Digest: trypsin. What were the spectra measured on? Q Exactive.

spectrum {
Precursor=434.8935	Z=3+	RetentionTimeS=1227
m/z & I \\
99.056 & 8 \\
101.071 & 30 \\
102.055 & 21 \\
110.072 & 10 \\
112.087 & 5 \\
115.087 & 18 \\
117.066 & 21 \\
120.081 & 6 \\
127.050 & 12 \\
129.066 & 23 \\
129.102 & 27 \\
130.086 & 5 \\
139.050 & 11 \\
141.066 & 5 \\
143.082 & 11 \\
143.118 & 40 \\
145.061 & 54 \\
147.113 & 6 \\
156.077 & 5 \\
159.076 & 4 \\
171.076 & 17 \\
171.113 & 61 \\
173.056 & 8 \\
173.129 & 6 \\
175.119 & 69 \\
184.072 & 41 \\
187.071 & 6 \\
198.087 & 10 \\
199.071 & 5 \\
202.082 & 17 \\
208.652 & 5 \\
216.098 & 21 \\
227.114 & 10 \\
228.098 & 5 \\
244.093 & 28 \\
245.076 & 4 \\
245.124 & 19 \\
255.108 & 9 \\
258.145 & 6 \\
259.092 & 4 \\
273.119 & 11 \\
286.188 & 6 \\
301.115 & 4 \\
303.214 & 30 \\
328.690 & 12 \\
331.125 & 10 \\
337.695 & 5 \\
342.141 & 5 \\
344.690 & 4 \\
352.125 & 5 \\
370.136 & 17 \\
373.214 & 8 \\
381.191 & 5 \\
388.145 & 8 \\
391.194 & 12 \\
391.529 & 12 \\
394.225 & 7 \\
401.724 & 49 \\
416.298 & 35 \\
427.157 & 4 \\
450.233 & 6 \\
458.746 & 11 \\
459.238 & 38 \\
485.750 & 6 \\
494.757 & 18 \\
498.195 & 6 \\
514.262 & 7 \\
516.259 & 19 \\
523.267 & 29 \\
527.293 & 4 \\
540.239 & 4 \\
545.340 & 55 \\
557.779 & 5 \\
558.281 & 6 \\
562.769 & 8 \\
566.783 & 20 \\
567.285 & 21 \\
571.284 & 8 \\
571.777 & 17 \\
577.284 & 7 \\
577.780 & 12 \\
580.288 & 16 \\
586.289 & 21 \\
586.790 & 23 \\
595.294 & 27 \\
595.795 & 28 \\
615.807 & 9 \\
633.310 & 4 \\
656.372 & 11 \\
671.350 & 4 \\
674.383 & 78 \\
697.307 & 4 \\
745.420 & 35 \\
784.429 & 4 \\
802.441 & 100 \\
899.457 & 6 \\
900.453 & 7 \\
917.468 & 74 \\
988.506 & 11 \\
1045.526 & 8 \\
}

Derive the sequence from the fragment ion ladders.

The neutral mass of the precursor (m/z 434.8935, 3+) is 1301.659 Da.

The y ladder begins at 19.018 (water plus a proton) and is read from the C-terminus:
y1 175.119: +156.101 = R
y2 303.214: +128.095 = K
y3 416.298: +113.084 = L/I
y4 545.340: +129.042 = E
y5 674.383: +129.043 = E
y6 745.420: +71.037 = A
y7 802.441: +57.021 = G
y8 917.468: +115.027 = D
y9 988.506: +71.038 = A
y10 1045.526: +57.020 = G
Subtract the last y ion from the whole peptide (MH+): 257.14 = a gap that fits E + K, or R + T (order open)

For the b series, read from the N-terminus and start from a proton (1.007):
b2 171.113: +170.106 = a gap that fits A + V, or G + L/I (order open)
b3 258.145: +87.032 = S

From these steps alone: [170.106 Da]SGADGAEELKR. Any L could be I.

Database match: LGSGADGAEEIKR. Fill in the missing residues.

LG accounts for the 170.106 gap (calc. 170.106).
Calculated mass 1301.658 Da; observed 1301.659 Da.

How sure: very strong
Peak assignments: 802.44 = y7; 674.38 = y5; 917.47 = y8; 175.12 = y1; 171.11 = b2; 545.34 = y4; 145.06 = GS internal; 401.72 = y7^2; 184.07 = GSG-H2O internal; 143.12 = a2; 459.24 = y8^2; 745.42 = y6; 416.30 = y3; 101.07 = GA-CO internal; 303.21 = y2; 523.27 = y10^2; 244.09 = GAD internal; 595.80 = y12^2 M+1; 595.29 = y12^2; 586.79 = y12-H2O^2 M+1; 129.07 = GA internal; 567.29 = y11^2 M+1; 117.07 = GS-CO internal; 102.06 = imm E; 216.10 = SGA internal; 586.29 = y12-H2O^2; 566.78 = y11^2; 494.76 = y9^2; 202.08 = GSG internal; 127.05 = GS-H2O internal; 328.69 = y5-H2O^2; 656.37 = y5-H2O; 988.51 = y9; 273.12 = GSGA internal; 198.09 = SGA-H2O internal; 331.13 = SGAD internal; 1045.53 = y10; 173.06 = DG internal; 373.21 = y6^2; 514.26 = y10-H2O^2; 899.46 = y8-H2O; 187.07 = AD internal; 450.23 = y8-H2O^2; 485.75 = y9-H2O^2; 286.19 = y2-NH3; 558.28 = y11-H2O^2 M+1; 258.15 = b3; 557.78 = y11-H2O^2; 112.09 = imm R-NH3; 337.70 = y5^2; 208.65 = y3^2; 784.43 = y7-H2O; 259.09 = EE internal; 301.12 = GADG internal; 159.08 = AD-CO internal; 540.24 = b7-H2O